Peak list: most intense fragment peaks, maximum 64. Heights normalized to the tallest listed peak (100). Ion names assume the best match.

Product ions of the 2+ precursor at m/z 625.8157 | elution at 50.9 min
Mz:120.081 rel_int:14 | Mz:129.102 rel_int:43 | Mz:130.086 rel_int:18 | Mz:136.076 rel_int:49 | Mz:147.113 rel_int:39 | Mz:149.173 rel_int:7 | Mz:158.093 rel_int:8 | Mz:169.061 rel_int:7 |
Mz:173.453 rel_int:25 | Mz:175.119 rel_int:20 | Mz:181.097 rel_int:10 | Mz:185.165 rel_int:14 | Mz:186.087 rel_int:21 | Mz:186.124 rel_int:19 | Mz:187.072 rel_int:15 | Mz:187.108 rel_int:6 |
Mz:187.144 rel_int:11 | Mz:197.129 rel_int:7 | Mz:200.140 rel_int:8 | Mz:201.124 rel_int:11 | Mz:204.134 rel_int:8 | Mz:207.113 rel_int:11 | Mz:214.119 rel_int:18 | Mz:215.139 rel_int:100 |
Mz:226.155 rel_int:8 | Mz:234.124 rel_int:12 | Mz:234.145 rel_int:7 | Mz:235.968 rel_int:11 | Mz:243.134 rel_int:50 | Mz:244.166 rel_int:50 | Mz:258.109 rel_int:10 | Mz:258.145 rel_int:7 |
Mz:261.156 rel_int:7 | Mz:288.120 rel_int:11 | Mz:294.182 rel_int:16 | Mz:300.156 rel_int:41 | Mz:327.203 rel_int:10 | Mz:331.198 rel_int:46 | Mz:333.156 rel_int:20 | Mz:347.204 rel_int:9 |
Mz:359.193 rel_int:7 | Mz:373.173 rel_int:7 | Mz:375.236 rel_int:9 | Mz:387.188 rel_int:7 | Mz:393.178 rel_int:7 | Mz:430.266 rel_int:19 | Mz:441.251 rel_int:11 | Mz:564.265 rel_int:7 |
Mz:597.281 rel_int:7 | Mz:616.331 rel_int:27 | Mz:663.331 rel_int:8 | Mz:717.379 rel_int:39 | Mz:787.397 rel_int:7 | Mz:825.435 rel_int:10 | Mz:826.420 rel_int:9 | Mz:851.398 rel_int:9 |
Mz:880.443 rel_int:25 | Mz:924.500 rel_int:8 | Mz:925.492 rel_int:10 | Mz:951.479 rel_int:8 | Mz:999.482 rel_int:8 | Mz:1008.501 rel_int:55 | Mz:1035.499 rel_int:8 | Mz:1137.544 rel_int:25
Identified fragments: 129.102 y1-H2O+, 130.086 y1-NH3+, 136.076 Imm-Y, 147.113 y1+, 169.061 internal-EG-H2O, 187.072 internal-EG, 187.108 internal-VS, 215.139 a2+, 226.155 y2-H2O+, 243.134 b2+, 244.166 y2+, 258.109 internal-EGA, 288.120 internal-TGE, 300.156 b3+, 331.198 y3+, 359.193 y7++, 373.173 internal-GEVS, 387.188 internal-TGEV, 393.178 internal-GAYT, 430.266 y4+, 616.331 y6+, 717.379 y7+, 880.443 y8+, 951.479 y9+, 1008.501 y10+, 1137.544 y11+
Suggested sequence: IEGAYTGEVSPK (confidence 0.99)
PTMs: none | Elemental formula: C55H87N13O20 | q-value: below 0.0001 | Protein: Triosephosphate isomerase (tpiA, Q8RDX7) | Position in protein: 70-81 | Organism: Fusobacterium nucleatum | Measured neutral mass: 1249.617 Da | Stretches of unproven order: G7-E8

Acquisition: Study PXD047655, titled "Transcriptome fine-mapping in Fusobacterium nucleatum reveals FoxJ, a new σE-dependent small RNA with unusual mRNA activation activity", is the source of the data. Derived from Fusobacterium nucleatum subsp. nucleatum ATCC 23726. Recorded for this sample: strain: ATCC 23726; material: cells; genome: NZ_CP028109.1. Peptides were generated by digestion with trypsin. Spectra were acquired by HCD fragmentation; the instrument was Orbitrap Fusion.